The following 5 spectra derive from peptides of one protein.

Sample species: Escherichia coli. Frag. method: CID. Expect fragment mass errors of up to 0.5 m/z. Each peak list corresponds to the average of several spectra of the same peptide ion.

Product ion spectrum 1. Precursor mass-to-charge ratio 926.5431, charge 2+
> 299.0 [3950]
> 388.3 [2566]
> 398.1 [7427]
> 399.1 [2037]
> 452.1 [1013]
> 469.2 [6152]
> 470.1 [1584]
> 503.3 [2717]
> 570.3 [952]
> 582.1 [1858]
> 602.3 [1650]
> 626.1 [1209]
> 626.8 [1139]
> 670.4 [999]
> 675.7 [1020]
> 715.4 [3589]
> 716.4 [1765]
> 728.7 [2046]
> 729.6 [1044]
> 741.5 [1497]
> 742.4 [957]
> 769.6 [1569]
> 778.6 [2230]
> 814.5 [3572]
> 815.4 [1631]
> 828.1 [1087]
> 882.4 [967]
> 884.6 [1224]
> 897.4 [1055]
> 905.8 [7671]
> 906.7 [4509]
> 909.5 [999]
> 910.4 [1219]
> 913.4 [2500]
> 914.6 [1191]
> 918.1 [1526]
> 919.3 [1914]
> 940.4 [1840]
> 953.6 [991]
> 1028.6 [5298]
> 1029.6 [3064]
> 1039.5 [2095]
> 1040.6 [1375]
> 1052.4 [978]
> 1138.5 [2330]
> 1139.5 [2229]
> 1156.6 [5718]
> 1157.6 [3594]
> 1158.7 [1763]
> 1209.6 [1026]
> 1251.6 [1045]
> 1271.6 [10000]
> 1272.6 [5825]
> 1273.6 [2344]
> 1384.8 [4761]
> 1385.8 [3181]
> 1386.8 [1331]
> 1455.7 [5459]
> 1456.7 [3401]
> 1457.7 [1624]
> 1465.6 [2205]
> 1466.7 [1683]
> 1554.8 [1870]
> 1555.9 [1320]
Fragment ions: 388.3 [y4], 503.3 [y5 +D], 602.3 [y6 +V], 715.4 [y7 +L], 814.5 [y8 +V], 1028.6 [y10 +DV], 1156.6 [y11 +K], 1271.6 [y12 +D], 1384.8 [y13 +I], 1455.7 [y14 +A], 728.7 [y14(2+)], 1554.8 [y15 +V], 626.1 [b12(2+)], 716.4 [y7 M+1], 815.4 [y8 M+1], 1029.6 [y10 M+1], 1157.6 [y11 M+1], 1272.6 [y12 M+1], 1385.8 [y13 M+1], 1456.7 [y14 M+1], 1555.9 [y15 M+1]
Candidate: [Acetyl]-GVVVAIDKDVVLVDAGLK
Match confidence: 99%

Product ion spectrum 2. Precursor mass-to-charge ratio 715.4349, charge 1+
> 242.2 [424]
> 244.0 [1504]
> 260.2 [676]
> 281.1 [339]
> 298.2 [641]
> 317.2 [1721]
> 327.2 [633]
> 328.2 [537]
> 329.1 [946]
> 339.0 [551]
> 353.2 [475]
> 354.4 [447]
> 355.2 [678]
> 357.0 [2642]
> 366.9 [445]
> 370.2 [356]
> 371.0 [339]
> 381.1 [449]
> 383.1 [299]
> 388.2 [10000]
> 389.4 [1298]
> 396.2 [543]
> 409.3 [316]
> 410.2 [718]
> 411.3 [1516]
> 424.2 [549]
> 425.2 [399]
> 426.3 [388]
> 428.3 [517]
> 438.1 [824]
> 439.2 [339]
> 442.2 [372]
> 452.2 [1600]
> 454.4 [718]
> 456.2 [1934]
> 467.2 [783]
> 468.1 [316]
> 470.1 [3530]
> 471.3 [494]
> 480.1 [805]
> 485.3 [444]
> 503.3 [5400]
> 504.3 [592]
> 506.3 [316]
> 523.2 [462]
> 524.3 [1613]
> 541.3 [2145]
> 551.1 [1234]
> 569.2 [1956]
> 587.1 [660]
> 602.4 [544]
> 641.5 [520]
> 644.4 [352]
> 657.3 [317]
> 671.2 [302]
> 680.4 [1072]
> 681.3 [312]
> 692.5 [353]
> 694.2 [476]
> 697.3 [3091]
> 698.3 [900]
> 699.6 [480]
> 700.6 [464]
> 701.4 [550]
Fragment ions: 317.2 [y3 +GLK], 388.2 [y4 +A], 503.3 [y5 +D], 456.2 [b5], 569.2 [b6 +L], 541.3 [a6], 697.3 [parent-18], 389.4 [y4 M+1], 504.3 [y5 M+1]
Candidate: LVDAGLK
Match confidence: 99%

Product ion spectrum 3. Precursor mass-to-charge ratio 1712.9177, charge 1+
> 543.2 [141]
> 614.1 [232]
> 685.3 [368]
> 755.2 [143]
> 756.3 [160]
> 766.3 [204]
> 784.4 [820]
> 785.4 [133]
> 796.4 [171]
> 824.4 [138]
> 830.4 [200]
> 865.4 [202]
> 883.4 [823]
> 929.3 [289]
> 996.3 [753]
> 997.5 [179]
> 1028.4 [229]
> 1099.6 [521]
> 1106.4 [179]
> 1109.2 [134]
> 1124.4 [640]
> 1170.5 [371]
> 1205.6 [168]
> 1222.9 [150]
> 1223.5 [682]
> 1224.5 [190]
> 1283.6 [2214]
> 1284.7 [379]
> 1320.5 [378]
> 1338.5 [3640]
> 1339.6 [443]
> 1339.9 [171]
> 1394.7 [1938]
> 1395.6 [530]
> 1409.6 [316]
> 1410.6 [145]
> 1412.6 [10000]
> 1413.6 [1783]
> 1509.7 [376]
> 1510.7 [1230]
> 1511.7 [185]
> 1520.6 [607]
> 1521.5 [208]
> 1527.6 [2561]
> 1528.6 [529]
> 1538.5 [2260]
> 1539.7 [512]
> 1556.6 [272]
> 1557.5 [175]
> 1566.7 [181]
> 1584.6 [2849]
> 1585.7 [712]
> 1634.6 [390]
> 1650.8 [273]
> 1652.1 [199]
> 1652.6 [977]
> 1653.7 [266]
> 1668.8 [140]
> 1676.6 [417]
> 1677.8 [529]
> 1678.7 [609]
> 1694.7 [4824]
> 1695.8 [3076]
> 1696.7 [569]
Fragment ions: 929.3 [y8], 1028.4 [y9 +V], 1170.5 [y11 +AA], 1283.6 [y12 +I], 1412.6 [y13 +E], 1527.6 [y14 +D], 1584.6 [y15 +G], 784.4 [b8], 883.4 [b9 +V], 1124.4 [b11 +LQ], 1223.5 [b12 +V], 1338.5 [b13 +D], 1409.6 [b14 +A], 1538.5 [b15 +E], 1394.7 [y13-18], 766.3 [b8-18], 1320.5 [b13-18], 1520.6 [b15-18], 1510.7 [a15], 1694.7 [parent-18], 785.4 [b8 M+1], 1224.5 [b12 M+1], 1284.7 [y12 M+1], 1339.6 [b13 M+1], 1395.6 [y13-18 M+1], 1410.6 [b14 M+1], 1413.6 [y13 M+1], 1521.5 [b15-18 M+1], 1528.6 [y14 M+1], 1539.7 [b15 M+1], 1585.7 [y15 M+1]
Candidate: KGDEIAAVVLQVDAER
Match confidence: 99%

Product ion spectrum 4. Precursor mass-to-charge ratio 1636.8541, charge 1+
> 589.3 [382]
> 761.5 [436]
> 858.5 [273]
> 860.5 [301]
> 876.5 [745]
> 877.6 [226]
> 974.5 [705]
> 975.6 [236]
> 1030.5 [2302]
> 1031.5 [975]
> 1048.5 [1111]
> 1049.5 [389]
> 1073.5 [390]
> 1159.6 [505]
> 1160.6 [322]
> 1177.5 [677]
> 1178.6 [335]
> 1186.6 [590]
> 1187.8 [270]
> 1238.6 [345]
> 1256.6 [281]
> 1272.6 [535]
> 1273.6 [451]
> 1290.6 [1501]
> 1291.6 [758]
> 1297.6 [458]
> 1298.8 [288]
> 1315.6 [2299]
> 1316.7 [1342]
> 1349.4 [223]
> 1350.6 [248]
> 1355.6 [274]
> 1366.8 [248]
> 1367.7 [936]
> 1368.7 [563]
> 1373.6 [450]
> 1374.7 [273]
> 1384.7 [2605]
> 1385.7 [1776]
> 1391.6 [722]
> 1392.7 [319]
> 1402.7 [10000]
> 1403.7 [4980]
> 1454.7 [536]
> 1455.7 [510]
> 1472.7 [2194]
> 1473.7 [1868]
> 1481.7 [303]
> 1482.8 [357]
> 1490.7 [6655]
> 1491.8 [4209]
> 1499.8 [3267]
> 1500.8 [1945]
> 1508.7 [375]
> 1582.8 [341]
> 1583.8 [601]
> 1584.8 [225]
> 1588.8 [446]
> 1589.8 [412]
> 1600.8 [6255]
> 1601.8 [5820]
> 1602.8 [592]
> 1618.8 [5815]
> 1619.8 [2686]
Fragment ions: 974.5 [y9], 1186.6 [y11 +IV], 1315.6 [y12 +E], 1402.7 [y13 +S], 1499.8 [y14 +P], 1048.5 [b10], 1290.6 [b12 +EI], 1490.7 [b14 +TV], 1384.7 [y13-18], 1030.5 [b10-18], 1272.6 [b12-18], 1373.6 [b13-18], 1472.7 [b14-18], 1618.8 [parent-18], 975.6 [y9 M+1], 1031.5 [b10-18 M+1], 1049.5 [b10 M+1], 1273.6 [b12-18 M+1], 1291.6 [b12 M+1], 1316.7 [y12 M+1], 1374.7 [b13-18 M+1], 1385.7 [y13-18 M+1], 1403.7 [y13 M+1], 1473.7 [b14-18 M+1], 1491.8 [b14 M+1], 1500.8 [y14 M+1]
Candidate: HPSEIVNVGDEITVK
Match confidence: 99%

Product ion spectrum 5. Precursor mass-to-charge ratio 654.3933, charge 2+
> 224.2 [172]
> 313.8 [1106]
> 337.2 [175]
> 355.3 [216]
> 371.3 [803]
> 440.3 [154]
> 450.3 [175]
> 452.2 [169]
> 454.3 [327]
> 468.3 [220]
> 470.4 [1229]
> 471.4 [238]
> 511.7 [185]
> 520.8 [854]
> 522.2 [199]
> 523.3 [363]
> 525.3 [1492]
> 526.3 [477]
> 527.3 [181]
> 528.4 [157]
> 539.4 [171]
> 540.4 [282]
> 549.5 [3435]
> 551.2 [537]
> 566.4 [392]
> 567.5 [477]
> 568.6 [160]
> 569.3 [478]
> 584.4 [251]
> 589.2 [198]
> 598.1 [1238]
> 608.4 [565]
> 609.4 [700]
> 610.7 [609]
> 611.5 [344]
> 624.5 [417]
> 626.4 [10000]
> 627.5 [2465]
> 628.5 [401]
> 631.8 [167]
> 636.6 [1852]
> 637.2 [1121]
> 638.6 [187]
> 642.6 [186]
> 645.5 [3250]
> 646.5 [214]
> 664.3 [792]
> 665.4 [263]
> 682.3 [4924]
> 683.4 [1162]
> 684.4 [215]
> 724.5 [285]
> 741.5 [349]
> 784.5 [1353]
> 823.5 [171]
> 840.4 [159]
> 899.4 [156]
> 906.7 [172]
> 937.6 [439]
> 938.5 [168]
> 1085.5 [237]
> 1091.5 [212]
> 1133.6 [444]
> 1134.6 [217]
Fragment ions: 371.3 [y3 +PVR], 626.4 [y5 +VR], 741.5 [y6 +D], 520.8 [y9(2+) +SLV], 549.5 [y10(2+) +G], 598.1 [y11(2+) +P], 355.3 [b4], 468.3 [b5 +L], 682.3 [b7 +VD], 937.6 [b9 +VR], 1133.6 [b11 +PV], 608.4 [y5-18], 609.4 [y5-17], 724.5 [y6-17], 664.3 [b7-18], 645.5 [parent-18(2+)], 627.5 [y5 M+1], 665.4 [b7-18 M+1], 683.4 [b7 M+1], 938.5 [b9 M+1], 1134.6 [b11 M+1]
Candidate: LPGSLVDVRPVR
Match confidence: 99%

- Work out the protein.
  Small ribosomal subunit protein bS1 (rpsA, P0AG67).

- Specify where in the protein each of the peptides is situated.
  GVVVAIDKDVVLVDAGLK (26-43), LVDAGLK (37-43), LPGSLVDVRPVR (131-142), HPSEIVNVGDEITVK (230-244), KGDEIAAVVLQVDAER (411-426).

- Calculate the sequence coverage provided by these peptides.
  61 of 557 residues; coverage 11%.